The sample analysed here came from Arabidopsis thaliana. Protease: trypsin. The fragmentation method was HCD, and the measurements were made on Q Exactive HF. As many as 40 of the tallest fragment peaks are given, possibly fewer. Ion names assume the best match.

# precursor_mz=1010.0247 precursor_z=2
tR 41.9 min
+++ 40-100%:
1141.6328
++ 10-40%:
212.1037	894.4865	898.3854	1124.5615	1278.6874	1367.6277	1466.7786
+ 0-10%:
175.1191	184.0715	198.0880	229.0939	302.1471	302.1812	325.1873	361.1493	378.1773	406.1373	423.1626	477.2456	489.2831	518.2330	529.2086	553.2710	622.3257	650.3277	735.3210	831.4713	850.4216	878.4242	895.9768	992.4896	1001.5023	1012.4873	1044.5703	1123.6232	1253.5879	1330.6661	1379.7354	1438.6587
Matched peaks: y1 175.1191, y5 489.2831, y9 831.4713, y12 1044.5703, y13 1141.6328, y14 1278.6874, y15 1379.7354, y16 1466.7786, y19(2+) 895.9768, b2 229.0939, b5 553.2710, b8 878.4242, b14 1330.6661, y13-H2O 1123.6232, b4-NH3 423.1626, a8 850.4216, precursor-NH3(2+) 1001.5023, int(NP) 212.1037, int(PNL) 325.1873, int(PNLSTH) 650.3277
Putative IDs:
  NNPNLSTHPGGVAASITAAAR	very high
Mass error: +2.7 ppm | Explained intensity: 65%